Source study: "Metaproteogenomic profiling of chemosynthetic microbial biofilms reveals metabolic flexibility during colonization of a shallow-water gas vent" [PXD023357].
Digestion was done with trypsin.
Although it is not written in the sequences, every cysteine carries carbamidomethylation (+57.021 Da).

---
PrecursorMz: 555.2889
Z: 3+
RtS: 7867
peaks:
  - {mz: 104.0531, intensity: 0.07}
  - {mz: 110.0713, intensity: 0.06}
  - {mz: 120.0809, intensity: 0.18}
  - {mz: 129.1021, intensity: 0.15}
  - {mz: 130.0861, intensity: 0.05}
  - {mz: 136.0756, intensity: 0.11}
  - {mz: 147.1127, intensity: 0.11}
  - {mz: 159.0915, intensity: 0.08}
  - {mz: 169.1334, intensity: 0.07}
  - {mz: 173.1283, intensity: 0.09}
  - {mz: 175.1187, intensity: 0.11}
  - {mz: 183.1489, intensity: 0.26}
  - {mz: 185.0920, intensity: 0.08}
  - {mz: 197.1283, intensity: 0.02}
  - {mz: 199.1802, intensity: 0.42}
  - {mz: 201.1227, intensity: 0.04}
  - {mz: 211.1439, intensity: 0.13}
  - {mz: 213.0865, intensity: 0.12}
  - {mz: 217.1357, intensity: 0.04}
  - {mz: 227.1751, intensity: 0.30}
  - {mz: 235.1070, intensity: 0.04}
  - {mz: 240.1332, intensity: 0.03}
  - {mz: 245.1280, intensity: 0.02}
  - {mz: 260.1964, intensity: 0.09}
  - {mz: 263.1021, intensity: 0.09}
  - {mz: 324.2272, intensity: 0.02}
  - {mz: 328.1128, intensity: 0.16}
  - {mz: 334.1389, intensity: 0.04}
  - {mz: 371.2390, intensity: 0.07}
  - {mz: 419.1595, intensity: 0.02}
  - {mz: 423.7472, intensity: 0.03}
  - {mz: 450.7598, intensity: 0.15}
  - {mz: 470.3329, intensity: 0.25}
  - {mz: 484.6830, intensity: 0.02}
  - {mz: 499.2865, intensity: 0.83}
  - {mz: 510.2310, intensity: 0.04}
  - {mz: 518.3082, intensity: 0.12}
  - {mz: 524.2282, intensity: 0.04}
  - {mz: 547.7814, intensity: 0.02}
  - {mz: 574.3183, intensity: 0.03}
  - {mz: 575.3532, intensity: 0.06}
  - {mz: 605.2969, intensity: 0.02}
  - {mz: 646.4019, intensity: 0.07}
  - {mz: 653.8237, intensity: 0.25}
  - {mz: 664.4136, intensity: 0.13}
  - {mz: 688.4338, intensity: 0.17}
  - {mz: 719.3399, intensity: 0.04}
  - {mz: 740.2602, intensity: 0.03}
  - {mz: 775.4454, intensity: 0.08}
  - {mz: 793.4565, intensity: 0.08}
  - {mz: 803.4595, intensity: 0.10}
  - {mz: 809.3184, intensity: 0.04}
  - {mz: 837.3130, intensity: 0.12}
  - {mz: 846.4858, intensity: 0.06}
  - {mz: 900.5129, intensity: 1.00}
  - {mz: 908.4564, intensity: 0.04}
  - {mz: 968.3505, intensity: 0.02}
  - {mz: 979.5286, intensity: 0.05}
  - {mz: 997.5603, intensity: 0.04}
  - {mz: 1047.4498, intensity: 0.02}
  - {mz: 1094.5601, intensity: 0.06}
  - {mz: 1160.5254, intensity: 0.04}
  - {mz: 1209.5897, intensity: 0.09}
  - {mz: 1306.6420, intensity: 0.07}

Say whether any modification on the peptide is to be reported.
No, there is none to report.

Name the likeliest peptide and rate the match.
IIMPDDWEGHPLLK
Probability correct: 0.99

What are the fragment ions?
104.0531: immonium M | 110.0713: immonium H | 129.1021: y(1)-H2O | 130.0861: y(1)-NH3 | 147.1127: y(1) | 159.0915: immonium W | 199.1802: a(2) | 227.1751: b(2) | 260.1964: y(2) | 324.2272: internal-PLL | 328.1128: internal-PDD | 470.3329: y(4) | 547.7814: y(9)^2 | 605.2969: y(10)^2 | 653.8237: y(11)^2 | 664.4136: y(6) | 719.3399: y(12)^2 | 775.4454: y(7)-H2O | 793.4565: y(7) | 979.5286: y(8) | 1094.5601: y(9) | 1209.5897: y(10) | 1306.6420: y(11)

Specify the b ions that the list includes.
b2.

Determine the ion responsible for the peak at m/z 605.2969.
The ion observed at m/z 605.2969 is y(10)^2. It represents the last 10 residues (DDWEGHPLLK), charge 2+.